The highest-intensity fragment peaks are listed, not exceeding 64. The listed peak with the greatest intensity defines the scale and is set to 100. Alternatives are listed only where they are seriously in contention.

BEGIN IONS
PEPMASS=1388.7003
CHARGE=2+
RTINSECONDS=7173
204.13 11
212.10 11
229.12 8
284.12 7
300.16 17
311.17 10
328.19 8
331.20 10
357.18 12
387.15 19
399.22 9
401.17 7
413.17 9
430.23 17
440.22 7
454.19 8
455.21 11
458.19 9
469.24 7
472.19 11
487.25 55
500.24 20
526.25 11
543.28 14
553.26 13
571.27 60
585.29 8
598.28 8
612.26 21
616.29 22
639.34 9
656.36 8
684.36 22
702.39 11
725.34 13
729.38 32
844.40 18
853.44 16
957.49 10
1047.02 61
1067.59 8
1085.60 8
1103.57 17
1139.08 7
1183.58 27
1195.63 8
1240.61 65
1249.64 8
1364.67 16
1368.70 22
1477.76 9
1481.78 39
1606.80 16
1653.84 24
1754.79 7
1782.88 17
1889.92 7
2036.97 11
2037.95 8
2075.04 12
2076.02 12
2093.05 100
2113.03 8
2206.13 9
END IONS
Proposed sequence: GDVDLALPNVEGDLKGPEIDIEGPEGK
ID confidence: very high, 99%
PTMs: none; Elemental formula: C120H194N30O45; Calculated monoisotopic mass: 2775.3814 Da; Mass error: +1.7 ppm; Matched intensity: 80%; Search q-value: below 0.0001; Protein's organism: Mus musculus; Precursor neutral mass: 2775.386 Da
Labelled peaks:
mz,ion
204.13,y2
212.10,int. PN
229.12,int. DL
284.12,int. GPE
300.16,int. DLA
311.17,int. PNV
328.19,int. VDL
387.15,b4
399.22,int. VDLA
401.17,int. VEGD
413.17,int. EGPE
430.23,y4
440.22,int. PNVE
455.21,int. PEID
469.24,y5-H2O
487.25,y5
500.24,b5
543.28,a6
553.26,b6-H2O
571.27,b6
598.28,y6-H2O
612.26,int. PNVEGD
616.29,y6
656.36,a7
684.36,b7
729.38,y7
844.40,y8
957.49,y9
1047.02,y20^2
1103.57,y21^2
1139.08,y22^2
1183.58,y11
1195.63,y23^2
1240.61,y12
1368.70,y13
1481.78,y14
1653.84,y16
1782.88,y17
2075.04,y20-H2O
2076.02,y20-NH3
2093.05,y20
2206.13,y21

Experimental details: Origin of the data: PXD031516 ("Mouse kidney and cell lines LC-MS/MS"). Source organism: Mus musculus. Conditions of this sample: genotype: wild type. Enzyme used for proteolysis: trypsin. Which fragmentation method? HCD.